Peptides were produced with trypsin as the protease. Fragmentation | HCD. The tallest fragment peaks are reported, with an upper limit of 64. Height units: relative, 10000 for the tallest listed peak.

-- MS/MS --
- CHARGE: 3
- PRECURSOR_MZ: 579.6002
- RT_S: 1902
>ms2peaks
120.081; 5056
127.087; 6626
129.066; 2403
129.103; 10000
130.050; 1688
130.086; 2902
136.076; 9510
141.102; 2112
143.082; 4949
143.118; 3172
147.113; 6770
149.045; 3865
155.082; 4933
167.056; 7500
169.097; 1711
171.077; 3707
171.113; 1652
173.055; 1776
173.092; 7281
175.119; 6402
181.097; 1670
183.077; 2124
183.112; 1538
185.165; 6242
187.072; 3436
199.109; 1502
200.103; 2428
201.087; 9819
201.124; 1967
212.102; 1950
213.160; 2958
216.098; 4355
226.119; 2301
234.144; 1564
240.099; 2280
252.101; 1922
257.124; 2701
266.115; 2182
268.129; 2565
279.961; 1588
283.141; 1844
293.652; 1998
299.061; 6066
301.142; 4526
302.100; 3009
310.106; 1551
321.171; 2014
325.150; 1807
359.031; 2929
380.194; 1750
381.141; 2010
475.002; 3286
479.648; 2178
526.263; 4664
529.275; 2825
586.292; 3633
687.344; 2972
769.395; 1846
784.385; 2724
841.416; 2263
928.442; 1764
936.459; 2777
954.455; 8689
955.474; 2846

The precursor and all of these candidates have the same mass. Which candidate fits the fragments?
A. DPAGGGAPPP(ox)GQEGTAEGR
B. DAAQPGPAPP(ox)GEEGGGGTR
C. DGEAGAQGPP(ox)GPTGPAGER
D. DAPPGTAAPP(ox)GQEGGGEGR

C, which is DGEAGAQGPP(ox)GPTGPAGER.

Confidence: 90%
Interpreted peaks: y_1 = 175.119 | y_3 2+ = 181.097 | y_5 = 529.275 | y_6 = 586.292 | y_6 2+ = 293.652 | y_7 = 687.344 | y_8 = 784.385 | y_9 = 841.416 | y_10 = 954.455 | y_11 2+ = 526.263 | b_2 = 173.055 | b_3 = 302.100 | y_10-H2O = 936.459 | internal AGA = 200.103 | internal GPA = 226.119 | internal GAQ = 257.124 | internal GPP(ox) = 268.129 | internal QGP = 283.141 | internal GPP(ox)G = 325.150